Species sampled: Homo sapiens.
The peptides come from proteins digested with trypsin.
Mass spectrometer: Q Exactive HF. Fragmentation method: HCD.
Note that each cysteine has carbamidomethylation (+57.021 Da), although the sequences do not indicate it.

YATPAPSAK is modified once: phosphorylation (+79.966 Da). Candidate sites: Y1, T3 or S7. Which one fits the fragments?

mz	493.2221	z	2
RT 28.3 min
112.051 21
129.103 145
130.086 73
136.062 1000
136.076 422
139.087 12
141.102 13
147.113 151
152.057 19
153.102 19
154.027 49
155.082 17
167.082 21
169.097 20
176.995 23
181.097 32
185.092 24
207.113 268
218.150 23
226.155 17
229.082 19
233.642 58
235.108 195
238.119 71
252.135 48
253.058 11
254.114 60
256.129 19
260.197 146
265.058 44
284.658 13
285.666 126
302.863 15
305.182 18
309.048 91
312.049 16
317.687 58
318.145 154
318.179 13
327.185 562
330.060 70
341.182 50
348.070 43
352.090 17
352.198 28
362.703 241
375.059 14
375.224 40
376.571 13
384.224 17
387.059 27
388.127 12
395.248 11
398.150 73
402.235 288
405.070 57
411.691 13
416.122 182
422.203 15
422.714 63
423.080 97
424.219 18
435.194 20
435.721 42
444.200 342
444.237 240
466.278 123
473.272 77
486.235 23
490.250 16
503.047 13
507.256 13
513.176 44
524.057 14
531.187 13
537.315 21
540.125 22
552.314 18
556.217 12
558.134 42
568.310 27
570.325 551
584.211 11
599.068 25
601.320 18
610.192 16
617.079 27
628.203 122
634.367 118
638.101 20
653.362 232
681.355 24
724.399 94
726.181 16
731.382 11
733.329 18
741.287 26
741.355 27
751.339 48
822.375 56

b2 at 235.108, y7 at 751.339 and y8 at 822.375 will fit T3 but will not fit Y1. Compatible with y4 at 402.235, b3 at 416.122 and y6 at 570.325: T3. Not compatible: S7. YAT[Phospho]PAPSAK, with T3 as the site.

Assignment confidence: very high
Interpreted peaks: y1-H2O (129.10), y1-NH3 (130.09), immonium Y (136.08), PA-CO internal (141.10), y1 (147.11), PS-H2O internal (167.08), PA internal (169.10), PS internal (185.09), a2 (207.11), y2 (218.15), b2 (235.11), APS-H2O internal (238.12), AT[Phospho] internal (253.06), APS internal (256.13), y6++ (285.67), y3 (305.18), b3-H3PO4 (318.15), y7-H3PO4++ (327.19), y8-H3PO4++ (362.70), y4-H2O (384.22), a3 (388.13), y4 (402.24), y8++ (411.69), b3 (416.12), PAPSA internal (424.22), prec-H3PO4++ (444.24), y5 (473.27), b5-H3PO4 (486.24), b4 (513.18), y6-H2O (552.31), a5 (556.22), y6 (570.33), b5 (584.21), y7-H3PO4 (653.36), y8-H3PO4 (724.40), y7-H2O (733.33), b8-H3PO4 (741.36), y7 (751.34), y8 (822.38)